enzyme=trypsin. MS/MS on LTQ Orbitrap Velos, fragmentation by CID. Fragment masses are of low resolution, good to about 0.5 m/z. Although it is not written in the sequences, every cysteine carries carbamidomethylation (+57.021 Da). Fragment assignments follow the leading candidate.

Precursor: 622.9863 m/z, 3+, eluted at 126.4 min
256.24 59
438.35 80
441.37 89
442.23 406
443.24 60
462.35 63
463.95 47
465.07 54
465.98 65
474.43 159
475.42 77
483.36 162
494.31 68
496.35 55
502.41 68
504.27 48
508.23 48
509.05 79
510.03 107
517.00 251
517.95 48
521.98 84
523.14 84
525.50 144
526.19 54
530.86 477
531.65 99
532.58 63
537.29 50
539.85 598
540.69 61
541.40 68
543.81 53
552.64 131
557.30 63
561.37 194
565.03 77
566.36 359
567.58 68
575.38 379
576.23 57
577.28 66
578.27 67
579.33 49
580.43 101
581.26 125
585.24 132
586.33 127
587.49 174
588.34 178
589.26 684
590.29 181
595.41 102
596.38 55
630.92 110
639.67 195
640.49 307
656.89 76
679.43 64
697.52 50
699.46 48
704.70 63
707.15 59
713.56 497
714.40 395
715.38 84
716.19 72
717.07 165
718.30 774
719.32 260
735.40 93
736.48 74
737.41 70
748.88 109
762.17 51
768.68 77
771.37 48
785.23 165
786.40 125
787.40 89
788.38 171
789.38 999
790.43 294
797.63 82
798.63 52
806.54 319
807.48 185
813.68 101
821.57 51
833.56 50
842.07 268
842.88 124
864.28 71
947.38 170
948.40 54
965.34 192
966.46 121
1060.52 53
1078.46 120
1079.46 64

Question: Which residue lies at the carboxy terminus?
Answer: Arginine, symbol R.

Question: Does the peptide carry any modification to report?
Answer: Yes, namely a heavy SILAC label on R16.

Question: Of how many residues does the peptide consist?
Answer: Residue count: 16.

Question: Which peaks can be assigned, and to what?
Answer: 256.24: y2+ +AR(+10), 442.23: y3+ +W, 589.26: y4+ +F, 718.30: y5+ +E, 789.38: y6+ +A, 502.41: y8++ +TL, 735.40: b7+, 864.28: b8+ +E, 965.34: b9+ +T, 483.36: b9++, 1078.46: b10+ +L, 539.85: b10++, 575.38: b11++ +A, 639.67: b12++ +E, 713.56: b13++ +F, 806.54: b14++ +W, 842.07: b15++ +A, 771.37: y6-H2O+, 588.34: b6-H2O+, 947.38: b9-H2O+, 1060.52: b10-H2O+, 530.86: b10-H2O++, 443.24: y3+ M+1, 590.29: y4+ M+1, 719.32: y5+ M+1, 790.43: y6+ M+1, 966.46: b9+ M+1, 1079.46: b10+ M+1

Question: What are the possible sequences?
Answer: GANLHLEETLAEFWAR(+10)
Reliability: 99%

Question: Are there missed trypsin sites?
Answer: Zero.

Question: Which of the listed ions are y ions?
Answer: y2, y3, y4, y5, y6 and y8.

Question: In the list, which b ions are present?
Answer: b7, b8, b9, b10, b11, b12, b13, b14 and b15.

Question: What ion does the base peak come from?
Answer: What appears at m/z 789.38 is y6+, namely the last 6 residues (AEFWAR), charge 1+.